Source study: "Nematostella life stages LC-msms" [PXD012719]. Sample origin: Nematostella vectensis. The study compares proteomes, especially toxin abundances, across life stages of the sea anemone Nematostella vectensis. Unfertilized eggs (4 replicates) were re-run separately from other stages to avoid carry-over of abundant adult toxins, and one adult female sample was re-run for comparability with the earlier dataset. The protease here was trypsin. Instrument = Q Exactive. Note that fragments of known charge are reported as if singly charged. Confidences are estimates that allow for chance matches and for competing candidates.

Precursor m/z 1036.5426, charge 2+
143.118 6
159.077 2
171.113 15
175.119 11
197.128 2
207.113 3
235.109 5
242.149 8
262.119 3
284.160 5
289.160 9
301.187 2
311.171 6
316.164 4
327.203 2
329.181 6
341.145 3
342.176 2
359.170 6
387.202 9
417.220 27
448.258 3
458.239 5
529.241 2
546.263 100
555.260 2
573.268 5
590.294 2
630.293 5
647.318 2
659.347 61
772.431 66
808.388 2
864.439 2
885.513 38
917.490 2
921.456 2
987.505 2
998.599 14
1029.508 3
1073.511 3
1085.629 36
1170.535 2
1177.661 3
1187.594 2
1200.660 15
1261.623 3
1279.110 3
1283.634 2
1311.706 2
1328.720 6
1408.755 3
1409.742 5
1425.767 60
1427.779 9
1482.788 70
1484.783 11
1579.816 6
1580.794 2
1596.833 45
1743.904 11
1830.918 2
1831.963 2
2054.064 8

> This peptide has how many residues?
19 residues in total.

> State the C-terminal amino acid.
Residue: arginine (R).

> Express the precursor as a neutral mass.
Mass (neutral) 2071.071 Da, computed as (m/z − 1.00728) × 2.

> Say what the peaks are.
- 175.119: y1 +R
- 289.160: y2 +N
- 417.220: y3 +Q
- 546.263: y4 +E
- 659.347: y5 +I
- 772.431: y6 +L
- 885.513: y7 +L
- 998.599: y8 +L
- 1085.629: y9 +S
- 1200.660: y10 +D
- 1328.720: y11 +Q
- 1425.767: y12 +P
- 1482.788: y13 +G
- 1596.833: y14 +N
- 1743.904: y15 +F
- 1830.918: y16 +S
- 171.113: b2 +VA
- 242.149: b3 +A
- 329.181: b4 +S
- 590.294: b6 +FN
- 647.318: b7 +G
- 529.241: y4-NH3
- 1408.755: y12-NH3
- 1579.816: y14-NH3
- 311.171: b4-H2O
- 458.239: b5-H2O
- 573.268: b6-NH3
- 630.293: b7-NH3
- 1170.535: b12-NH3
- 1283.634: b13-NH3
- 143.118: a2
- 301.187: a4
- 159.077: int(AS)
- 207.113: int(SF-CO)
- 235.109: int(SF)
- 262.119: int(FN)
- 341.145: int(PQD)

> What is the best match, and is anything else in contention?
VAASFNGPQDSLLLIEQNR
Probability: 99%

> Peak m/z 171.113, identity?
Peak at m/z 171.113, assigned b2: the first 2 residues (VA), charge 1+.

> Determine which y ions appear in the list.
y1, y2, y3, y4, y5, y6, y7, y8, y9, y10, y11, y12, y13, y14, y15 and y16.

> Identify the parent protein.
Uncharacterized protein (NEMVEDRAFT_v1g160673, A7RMS6), residues 253 to 271.